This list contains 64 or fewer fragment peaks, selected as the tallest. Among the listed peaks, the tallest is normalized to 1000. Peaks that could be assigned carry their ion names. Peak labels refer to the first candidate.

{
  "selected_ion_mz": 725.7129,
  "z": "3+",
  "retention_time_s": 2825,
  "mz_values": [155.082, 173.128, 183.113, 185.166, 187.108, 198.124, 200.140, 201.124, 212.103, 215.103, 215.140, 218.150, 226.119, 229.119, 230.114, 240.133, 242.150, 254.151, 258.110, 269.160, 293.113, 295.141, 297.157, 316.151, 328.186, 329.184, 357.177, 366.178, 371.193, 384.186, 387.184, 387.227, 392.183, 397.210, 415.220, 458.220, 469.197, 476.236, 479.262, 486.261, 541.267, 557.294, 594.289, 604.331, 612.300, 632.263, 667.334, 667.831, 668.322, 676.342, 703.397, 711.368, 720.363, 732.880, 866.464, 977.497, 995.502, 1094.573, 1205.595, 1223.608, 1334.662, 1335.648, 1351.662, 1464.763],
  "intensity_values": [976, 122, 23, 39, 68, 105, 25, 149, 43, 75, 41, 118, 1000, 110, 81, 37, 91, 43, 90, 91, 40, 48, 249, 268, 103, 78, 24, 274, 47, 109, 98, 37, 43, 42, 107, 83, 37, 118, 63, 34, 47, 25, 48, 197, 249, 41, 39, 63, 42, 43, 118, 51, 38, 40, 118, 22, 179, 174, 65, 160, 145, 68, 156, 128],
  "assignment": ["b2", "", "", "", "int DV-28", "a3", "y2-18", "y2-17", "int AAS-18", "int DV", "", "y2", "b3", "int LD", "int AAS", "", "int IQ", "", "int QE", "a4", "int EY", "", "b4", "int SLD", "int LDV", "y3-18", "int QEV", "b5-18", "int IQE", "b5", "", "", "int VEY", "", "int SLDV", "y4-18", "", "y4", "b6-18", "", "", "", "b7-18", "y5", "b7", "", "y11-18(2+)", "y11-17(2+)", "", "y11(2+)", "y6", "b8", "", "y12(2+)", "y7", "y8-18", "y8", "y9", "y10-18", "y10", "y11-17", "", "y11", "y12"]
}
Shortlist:
- [Delta:H(2)C(2)]-AGAASLDVIQEVEYVKEEAK (high)
PTMs: an acetaldehyde adduct on the N-terminus
Theoretical neutral mass: 2174.1107 Da
Precursor error: +2.8 ppm
Bond coverage: 15 of 19
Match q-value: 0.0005
Protein: Probable ATP-dependent RNA helicase DDX41 (DDX41, Q9UJV9)
Species: Homo sapiens

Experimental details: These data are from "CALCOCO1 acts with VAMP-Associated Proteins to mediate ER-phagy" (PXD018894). Taxonomy: Homo sapiens. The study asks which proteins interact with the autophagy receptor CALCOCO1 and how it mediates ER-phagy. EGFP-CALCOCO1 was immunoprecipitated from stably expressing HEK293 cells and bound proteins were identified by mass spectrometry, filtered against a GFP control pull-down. Conditions of this sample: strain: Flp-In T-REx HEK293; material: cell lysate; genotype: stable expression of EGFP-CALCOCO1; treatment: bait: EGFP-CALCOCO1; extract: GFP immunoprecipitate. The protein sample was treated with trypsin for digestion. The mass spectrometer used was Q Exactive, with HCD as the fragmentation method.